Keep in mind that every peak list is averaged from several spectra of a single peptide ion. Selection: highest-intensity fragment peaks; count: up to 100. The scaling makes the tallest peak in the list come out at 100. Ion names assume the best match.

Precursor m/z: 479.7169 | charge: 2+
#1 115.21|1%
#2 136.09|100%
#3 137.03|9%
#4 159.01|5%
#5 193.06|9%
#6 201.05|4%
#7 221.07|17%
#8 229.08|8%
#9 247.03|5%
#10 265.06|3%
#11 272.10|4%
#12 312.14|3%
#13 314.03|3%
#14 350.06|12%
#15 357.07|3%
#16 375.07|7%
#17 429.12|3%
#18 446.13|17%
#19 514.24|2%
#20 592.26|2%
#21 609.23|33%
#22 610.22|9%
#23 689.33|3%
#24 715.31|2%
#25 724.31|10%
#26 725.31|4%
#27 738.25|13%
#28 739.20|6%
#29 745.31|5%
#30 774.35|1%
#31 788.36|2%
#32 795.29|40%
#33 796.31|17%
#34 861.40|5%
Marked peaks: [(375.07, "y3"), (446.13, "y4"), (609.23, "y5"), (738.25, "y6"), (795.29, "y7"), (221.07, "b2"), (350.06, "b3"), (229.08, "y2-17"), (357.07, "y3-18"), (429.12, "y4-17"), (592.26, "y5-17"), (193.06, "a2"), (610.22, "y5 13C"), (739.20, "y6 13C"), (796.31, "y7 13C")]
Putative IDs:
1. YGEYAEAR, probability 0.99
Elemental formula: C42H59N11O15; Calculated monoisotopic mass: 957.4192 Da; Order not fixed by the main ion series: E6-R8

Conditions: Sample source (organism): Zea mays. Fragment ions were generated by HCD. MS2 resolution: low (0.5 m/z tolerance).